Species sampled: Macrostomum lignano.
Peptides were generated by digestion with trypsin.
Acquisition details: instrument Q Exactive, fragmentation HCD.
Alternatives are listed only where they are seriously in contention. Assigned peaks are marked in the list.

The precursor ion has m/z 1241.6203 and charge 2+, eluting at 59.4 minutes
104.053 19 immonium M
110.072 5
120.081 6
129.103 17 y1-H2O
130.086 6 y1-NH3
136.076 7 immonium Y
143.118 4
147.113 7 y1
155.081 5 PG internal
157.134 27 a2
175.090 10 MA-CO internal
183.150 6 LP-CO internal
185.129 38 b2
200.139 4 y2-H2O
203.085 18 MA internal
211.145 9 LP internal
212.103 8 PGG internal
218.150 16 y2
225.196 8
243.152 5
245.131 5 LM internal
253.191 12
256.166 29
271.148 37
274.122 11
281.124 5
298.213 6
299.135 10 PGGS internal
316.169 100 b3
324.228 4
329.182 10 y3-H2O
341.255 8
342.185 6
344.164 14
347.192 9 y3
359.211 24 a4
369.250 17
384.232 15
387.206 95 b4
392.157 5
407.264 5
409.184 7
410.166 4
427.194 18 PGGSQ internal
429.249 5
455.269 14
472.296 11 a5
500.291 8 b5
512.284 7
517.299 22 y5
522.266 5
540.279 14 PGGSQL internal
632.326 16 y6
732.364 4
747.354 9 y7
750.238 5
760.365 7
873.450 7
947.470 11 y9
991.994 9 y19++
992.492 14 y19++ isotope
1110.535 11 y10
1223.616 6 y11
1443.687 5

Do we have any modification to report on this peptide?
No modifications to list.

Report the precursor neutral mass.
2481.226 Da, where the mass equals 2 times (m/z − 1.00728).

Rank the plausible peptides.
ALMALPGGSQLGYLYSLDDGLEAK [0.90]

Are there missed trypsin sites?
It has none.

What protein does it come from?
C-1-tetrahydrofolate synthase, cytoplasmic (BOX15_Mlig000257g1, A0A267H0D7), residues 868 to 891; the same sequence is also encoded elsewhere (other genes: 1).

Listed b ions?
b2, b3, b4 and b5.

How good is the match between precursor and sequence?
Since the calculated m/z is 1241.6303, the error works out to -8.1 ppm.